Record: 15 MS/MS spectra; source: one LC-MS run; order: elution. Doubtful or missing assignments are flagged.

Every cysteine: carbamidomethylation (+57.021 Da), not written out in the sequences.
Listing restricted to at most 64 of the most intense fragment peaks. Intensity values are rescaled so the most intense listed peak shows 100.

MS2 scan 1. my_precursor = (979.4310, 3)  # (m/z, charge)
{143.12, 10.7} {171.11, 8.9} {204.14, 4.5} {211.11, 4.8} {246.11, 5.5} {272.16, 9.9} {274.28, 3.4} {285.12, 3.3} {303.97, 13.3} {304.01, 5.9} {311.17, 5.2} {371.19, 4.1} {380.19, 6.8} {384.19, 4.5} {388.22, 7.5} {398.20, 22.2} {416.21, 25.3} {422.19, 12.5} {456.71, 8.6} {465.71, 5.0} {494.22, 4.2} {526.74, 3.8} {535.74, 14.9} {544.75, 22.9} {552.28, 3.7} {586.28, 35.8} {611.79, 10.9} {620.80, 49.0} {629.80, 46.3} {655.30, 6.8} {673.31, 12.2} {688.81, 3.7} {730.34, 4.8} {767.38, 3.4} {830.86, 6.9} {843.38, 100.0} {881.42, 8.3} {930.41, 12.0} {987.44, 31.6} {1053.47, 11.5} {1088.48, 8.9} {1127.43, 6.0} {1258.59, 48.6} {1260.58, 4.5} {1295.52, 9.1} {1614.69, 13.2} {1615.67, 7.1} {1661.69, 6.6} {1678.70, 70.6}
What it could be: unassigned

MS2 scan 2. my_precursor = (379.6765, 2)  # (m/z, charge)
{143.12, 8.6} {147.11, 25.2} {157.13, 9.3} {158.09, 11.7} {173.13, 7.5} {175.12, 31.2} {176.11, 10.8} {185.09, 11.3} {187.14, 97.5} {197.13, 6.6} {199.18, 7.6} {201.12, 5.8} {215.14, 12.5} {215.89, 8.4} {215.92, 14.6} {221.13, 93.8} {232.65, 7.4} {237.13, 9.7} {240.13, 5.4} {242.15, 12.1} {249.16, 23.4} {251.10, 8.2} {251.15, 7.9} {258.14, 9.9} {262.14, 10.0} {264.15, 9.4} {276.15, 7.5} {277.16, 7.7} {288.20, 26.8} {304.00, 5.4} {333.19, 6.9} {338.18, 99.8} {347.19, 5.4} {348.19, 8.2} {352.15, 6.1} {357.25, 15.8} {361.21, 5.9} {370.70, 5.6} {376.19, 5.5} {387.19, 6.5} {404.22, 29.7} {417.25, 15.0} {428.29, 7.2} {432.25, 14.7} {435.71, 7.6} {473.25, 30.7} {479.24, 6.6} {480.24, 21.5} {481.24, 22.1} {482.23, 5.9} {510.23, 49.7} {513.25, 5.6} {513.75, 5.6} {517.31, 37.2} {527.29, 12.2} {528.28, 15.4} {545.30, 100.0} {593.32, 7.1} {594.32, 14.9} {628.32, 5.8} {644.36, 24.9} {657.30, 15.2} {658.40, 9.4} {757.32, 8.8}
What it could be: unassigned

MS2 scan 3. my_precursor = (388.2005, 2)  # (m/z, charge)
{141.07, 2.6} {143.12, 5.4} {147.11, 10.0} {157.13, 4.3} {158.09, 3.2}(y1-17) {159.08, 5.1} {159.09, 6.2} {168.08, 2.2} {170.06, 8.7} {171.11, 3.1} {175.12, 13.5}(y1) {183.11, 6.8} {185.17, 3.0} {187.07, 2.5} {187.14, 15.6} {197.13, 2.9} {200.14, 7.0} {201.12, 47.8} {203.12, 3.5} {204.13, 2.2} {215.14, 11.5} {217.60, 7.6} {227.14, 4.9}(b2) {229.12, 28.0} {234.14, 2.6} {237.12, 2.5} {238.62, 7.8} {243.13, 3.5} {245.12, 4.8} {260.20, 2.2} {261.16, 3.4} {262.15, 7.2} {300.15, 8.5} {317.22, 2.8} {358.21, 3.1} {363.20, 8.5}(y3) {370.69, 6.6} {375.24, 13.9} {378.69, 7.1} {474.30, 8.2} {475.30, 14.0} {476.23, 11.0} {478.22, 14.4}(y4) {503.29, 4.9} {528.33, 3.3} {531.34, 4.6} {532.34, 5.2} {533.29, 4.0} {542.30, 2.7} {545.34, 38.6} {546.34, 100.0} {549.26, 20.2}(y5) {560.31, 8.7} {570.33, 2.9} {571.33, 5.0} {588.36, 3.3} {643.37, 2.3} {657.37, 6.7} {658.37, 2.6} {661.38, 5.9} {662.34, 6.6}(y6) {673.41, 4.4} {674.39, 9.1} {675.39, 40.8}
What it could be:
- [Acetyl]-ALADSTR, probability 85%
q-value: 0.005
Organism: Bos taurus
Stretches of unproven order: S5-T6

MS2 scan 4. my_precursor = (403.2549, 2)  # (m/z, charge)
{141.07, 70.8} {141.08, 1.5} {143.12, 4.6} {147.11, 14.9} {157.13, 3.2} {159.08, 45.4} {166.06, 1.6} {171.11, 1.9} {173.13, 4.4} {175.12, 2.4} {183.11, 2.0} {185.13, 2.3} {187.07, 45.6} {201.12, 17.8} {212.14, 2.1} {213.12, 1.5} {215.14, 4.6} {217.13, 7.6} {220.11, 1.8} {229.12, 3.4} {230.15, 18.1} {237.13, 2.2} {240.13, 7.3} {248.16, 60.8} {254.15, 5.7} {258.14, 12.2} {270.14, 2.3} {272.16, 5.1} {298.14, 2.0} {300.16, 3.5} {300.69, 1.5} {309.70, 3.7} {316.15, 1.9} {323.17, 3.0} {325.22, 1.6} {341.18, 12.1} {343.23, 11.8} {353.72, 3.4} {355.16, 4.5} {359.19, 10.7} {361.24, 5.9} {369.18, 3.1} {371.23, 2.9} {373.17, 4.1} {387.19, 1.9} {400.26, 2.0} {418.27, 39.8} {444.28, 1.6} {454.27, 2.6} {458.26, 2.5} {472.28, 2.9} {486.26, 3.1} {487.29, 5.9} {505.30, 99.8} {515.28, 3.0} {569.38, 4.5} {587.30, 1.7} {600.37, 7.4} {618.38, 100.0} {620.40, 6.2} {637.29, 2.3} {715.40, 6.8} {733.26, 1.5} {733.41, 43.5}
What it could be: unassigned
Some peaks fit a peptide that may have been co-isolated: ADLSGITK/2 at m/z 402.73, with y1 147.11, b2 187.07, y2 248.16, b3 300.16, y3 361.24, b4 387.19, y4 418.27, y5 505.30, y6 618.38, y7 733.41

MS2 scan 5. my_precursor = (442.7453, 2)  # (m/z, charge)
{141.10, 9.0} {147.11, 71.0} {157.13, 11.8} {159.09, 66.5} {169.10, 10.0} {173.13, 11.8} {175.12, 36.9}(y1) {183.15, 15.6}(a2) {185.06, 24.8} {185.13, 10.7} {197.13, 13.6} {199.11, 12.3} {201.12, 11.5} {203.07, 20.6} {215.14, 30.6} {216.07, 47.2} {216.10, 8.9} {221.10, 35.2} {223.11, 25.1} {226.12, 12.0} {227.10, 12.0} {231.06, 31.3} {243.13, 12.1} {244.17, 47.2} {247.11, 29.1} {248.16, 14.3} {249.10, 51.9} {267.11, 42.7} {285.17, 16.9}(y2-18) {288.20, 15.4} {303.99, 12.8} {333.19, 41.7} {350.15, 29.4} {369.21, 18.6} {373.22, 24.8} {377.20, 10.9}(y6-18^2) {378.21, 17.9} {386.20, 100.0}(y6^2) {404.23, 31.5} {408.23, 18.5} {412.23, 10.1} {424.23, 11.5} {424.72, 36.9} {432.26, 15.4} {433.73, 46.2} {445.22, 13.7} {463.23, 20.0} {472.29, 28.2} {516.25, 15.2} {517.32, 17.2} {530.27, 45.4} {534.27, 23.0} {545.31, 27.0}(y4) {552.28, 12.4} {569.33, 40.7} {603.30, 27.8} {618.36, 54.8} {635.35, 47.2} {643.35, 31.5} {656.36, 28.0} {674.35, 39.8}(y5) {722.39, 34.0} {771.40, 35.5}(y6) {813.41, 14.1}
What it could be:
- LPEEIQR, probability 60%
- LPEELQR, probability 10%

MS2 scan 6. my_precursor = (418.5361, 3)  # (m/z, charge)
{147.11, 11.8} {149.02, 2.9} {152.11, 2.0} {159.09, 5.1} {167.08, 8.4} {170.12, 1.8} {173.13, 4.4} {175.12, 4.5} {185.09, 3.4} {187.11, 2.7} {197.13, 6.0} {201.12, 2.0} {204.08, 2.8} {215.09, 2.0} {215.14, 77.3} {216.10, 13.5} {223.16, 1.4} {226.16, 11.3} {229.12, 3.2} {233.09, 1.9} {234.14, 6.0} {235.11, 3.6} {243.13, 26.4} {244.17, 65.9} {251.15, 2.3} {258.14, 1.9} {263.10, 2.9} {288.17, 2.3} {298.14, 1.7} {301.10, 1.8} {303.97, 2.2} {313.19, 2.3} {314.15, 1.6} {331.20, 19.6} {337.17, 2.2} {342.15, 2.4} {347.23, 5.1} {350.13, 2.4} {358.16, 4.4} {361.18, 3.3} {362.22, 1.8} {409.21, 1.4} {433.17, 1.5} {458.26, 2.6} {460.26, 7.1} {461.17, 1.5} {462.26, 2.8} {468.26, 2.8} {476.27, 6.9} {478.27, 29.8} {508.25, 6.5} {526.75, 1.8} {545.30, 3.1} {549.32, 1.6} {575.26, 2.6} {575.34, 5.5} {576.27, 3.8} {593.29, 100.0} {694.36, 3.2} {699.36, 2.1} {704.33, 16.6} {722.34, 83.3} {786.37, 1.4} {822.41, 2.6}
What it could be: none found

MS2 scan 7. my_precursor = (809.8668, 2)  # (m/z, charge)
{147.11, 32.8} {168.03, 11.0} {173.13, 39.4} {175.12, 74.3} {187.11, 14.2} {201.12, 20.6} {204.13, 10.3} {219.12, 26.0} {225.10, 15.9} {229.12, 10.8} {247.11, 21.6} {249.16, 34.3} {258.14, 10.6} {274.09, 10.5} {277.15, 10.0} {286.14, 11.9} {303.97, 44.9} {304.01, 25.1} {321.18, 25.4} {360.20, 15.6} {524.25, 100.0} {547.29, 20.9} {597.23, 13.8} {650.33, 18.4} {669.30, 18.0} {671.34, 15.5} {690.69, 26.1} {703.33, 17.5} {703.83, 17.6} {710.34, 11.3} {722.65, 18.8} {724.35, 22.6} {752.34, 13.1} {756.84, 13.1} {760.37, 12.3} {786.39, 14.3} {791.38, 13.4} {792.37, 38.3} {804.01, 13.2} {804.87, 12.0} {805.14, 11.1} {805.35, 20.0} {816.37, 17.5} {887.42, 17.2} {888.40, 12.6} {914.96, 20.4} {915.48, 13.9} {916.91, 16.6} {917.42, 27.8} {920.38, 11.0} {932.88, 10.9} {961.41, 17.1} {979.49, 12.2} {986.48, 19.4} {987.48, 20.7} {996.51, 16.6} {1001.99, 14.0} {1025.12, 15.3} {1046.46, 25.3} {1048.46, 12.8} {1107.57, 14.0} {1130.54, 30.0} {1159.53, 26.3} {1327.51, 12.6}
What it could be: no reliable match

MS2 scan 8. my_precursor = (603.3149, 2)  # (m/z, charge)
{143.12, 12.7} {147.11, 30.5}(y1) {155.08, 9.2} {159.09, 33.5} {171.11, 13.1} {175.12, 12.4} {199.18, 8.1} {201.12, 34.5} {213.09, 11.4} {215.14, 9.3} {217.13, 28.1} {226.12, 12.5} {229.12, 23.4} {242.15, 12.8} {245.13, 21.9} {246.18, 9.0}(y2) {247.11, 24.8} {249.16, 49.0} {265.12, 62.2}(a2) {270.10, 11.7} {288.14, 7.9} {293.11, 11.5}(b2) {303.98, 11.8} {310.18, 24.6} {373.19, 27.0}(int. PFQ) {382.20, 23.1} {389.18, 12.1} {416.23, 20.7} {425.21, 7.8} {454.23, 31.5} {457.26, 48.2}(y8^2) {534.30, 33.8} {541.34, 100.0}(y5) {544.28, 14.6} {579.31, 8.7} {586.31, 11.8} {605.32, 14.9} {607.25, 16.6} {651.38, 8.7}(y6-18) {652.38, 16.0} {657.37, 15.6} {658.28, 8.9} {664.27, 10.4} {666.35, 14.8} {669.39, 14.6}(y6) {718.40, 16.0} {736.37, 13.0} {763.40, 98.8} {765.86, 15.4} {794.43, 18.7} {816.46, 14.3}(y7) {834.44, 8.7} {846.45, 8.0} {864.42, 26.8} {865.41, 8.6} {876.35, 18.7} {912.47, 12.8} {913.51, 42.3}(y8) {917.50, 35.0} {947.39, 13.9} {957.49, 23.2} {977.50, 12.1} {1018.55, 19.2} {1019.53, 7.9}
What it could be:
- EYPFQPPTVK, probability 90%
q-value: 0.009
Organism: Bos taurus
Stretches of unproven order: E1-Y2, P6-T8
Likely co-fragmented peptide: YLDEDTIYHLQPSGR/3 at m/z 602.96, with y1 175.12, y4 416.23, y5 544.28, y6 657.37, y7 794.43, y8 957.49

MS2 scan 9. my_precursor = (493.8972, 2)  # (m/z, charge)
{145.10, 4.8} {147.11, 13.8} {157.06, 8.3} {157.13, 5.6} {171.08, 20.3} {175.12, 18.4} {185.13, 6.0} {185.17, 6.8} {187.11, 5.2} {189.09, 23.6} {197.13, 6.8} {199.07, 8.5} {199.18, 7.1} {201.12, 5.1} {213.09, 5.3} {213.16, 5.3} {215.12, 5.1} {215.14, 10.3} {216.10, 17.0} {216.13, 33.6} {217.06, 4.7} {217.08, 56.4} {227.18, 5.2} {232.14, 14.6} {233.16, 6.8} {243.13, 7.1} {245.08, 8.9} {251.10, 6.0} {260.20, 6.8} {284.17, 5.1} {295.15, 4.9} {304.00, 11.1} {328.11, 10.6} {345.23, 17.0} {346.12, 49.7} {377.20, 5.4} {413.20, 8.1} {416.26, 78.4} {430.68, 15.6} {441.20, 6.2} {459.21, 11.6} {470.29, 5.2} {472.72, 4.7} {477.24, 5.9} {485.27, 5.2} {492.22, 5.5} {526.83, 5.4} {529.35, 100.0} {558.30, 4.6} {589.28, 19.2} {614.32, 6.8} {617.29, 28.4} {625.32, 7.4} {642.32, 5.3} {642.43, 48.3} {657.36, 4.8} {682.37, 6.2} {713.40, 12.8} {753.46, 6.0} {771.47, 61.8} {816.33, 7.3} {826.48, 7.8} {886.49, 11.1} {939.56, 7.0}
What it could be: not identified

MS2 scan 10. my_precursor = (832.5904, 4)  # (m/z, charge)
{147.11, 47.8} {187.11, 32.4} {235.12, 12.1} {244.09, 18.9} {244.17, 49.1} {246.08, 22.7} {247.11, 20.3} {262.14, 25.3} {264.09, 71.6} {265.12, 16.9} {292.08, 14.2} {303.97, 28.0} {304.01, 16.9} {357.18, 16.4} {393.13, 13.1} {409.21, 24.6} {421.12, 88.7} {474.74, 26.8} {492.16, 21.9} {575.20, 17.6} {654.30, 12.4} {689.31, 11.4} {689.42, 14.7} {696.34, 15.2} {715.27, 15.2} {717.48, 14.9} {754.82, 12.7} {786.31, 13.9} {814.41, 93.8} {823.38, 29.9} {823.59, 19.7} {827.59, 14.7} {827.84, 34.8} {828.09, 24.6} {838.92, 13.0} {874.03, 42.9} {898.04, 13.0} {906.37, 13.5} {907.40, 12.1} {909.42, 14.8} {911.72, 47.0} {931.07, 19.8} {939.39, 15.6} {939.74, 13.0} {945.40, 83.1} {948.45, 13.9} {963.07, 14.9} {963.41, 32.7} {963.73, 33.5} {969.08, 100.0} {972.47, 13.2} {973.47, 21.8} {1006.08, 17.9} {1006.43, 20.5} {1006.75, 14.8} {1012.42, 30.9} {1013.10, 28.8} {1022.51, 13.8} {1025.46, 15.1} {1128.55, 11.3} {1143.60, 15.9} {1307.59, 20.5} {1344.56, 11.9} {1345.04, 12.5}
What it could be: no confident match

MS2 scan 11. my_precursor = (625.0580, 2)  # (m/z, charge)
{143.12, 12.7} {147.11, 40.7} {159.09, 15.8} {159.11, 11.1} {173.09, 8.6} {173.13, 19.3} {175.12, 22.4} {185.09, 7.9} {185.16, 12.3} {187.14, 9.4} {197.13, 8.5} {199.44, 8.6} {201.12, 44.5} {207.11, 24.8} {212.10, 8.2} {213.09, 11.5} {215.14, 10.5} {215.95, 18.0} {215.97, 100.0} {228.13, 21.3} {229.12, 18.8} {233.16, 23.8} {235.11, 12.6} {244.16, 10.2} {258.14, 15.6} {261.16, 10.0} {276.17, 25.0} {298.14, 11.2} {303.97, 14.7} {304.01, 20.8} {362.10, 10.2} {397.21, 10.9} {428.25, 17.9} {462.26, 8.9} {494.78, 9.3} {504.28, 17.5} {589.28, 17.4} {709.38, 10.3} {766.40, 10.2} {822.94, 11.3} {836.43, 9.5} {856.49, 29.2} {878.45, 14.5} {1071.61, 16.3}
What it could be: no peptide assigned

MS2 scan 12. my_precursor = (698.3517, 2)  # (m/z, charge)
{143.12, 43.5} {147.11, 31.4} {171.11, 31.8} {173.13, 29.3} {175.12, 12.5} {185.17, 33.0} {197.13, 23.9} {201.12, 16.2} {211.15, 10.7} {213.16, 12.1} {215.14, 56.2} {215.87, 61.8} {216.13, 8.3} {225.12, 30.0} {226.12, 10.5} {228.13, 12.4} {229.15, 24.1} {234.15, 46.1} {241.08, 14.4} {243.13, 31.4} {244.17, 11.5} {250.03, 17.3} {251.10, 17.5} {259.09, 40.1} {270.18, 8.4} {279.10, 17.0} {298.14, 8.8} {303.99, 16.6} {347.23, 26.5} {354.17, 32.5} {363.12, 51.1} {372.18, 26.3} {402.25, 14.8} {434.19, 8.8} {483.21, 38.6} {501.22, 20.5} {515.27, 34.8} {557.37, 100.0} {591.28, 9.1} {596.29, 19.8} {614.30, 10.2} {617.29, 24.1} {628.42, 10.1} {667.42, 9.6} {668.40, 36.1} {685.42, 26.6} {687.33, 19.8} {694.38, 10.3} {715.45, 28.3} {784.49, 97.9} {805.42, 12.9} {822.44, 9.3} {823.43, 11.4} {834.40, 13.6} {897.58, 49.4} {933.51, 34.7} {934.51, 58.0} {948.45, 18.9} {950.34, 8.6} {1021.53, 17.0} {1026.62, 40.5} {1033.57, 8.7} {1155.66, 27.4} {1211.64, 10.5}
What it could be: no confident match

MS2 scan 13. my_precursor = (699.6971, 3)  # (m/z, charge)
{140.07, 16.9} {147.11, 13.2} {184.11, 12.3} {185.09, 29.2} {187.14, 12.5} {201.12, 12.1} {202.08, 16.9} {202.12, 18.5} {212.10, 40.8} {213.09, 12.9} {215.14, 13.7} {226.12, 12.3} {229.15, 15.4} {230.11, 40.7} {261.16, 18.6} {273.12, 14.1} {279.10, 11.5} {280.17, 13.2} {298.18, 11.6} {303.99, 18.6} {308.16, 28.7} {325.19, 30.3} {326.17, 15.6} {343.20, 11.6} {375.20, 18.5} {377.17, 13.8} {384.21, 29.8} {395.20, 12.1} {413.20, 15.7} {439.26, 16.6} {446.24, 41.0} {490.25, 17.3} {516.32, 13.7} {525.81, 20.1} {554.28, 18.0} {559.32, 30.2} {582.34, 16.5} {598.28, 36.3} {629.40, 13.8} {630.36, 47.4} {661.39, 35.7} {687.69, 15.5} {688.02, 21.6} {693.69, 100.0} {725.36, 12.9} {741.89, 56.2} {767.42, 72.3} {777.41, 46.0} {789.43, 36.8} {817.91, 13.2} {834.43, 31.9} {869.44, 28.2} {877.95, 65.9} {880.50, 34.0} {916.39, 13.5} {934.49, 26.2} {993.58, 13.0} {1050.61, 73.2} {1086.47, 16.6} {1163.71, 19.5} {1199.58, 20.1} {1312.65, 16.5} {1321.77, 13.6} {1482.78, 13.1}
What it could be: unidentified

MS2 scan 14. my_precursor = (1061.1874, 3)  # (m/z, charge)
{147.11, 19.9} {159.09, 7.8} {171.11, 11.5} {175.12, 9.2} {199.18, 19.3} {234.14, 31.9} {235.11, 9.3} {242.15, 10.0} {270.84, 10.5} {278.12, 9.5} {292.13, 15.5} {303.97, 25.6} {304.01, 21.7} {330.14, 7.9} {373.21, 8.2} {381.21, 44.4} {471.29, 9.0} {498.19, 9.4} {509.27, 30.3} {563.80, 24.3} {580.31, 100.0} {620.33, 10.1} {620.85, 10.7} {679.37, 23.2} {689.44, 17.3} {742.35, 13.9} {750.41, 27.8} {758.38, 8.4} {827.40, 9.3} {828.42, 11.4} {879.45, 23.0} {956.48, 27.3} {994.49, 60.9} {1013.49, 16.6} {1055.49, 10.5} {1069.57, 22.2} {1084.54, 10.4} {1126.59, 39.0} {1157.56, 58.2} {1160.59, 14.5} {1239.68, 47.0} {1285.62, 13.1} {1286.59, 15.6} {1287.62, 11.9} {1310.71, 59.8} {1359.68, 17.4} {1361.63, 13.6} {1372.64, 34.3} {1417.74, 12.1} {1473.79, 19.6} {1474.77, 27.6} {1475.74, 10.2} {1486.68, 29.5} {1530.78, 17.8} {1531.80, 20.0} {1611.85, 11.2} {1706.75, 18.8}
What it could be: no peptide assigned

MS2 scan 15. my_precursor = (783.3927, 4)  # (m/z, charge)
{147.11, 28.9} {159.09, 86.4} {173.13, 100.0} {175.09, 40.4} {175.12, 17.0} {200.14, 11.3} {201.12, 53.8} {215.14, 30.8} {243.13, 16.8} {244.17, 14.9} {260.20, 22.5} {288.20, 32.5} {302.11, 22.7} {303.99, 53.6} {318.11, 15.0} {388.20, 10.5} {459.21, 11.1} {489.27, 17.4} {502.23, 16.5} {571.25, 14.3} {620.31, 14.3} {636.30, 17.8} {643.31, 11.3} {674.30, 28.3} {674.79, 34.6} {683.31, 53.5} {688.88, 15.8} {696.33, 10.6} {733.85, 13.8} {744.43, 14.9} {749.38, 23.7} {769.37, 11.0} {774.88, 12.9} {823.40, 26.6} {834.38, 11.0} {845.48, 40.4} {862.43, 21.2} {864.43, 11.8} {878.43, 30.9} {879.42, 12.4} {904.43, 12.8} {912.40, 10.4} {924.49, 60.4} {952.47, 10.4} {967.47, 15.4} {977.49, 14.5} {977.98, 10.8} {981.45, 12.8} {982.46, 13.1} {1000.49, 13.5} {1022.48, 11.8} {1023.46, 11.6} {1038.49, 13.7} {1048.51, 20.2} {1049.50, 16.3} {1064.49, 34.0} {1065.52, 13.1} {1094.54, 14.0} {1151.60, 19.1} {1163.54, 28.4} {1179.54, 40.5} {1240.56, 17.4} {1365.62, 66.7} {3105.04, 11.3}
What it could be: unknown

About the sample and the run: The sample is from Bos taurus. Sample details: material: testes parenchyma. Digested with trypsin. The mass spectrometer used was Q Exactive, with HCD as the fragmentation method.